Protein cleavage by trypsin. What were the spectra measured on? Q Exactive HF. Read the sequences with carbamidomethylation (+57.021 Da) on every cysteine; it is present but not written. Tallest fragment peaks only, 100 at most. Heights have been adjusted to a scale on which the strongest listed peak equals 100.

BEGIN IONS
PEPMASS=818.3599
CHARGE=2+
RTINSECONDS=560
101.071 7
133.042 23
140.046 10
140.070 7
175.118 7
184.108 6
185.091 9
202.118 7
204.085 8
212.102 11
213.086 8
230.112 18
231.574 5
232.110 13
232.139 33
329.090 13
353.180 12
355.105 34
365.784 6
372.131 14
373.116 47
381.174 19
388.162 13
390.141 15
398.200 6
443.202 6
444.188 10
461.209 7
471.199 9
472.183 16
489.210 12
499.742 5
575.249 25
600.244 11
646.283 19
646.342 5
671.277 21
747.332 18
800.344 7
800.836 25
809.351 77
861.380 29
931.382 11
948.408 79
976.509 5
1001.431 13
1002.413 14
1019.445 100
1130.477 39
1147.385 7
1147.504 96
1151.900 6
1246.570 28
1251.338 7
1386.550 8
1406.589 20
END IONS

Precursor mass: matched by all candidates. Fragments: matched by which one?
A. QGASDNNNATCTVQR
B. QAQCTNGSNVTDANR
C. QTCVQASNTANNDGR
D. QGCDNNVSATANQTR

QTCVQASNTANNDGR, listed as C. How many b and y ions does each candidate match? 1 for A, 1 for B, 15 for C and 1 for D.

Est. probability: 0.99
Peak annotations:
a1	101.071
immonium C(cam)	133.042
y1	175.118
a2	202.118
b2-H2O	212.102
b2-NH3	213.086
b2	230.112
y2	232.139
b3-H2O	372.131
b3-NH3	373.116
CVQ internal	388.162
b3	390.141
y4-H2O	443.202
y4	461.209
b4-H2O	471.199
b4-NH3	472.183
b4	489.210
y5	575.249
b5-NH3	600.244
y6	646.283
b6-NH3	671.277
y7	747.332
p-H2O++	809.351
y8	861.380
y9-NH3	931.382
y9	948.408
y10-H2O	1001.431
y10-NH3	1002.413
y10	1019.445
y11-NH3	1130.477
y11	1147.504
y12	1246.570
b13-H2O	1386.550
y13	1406.589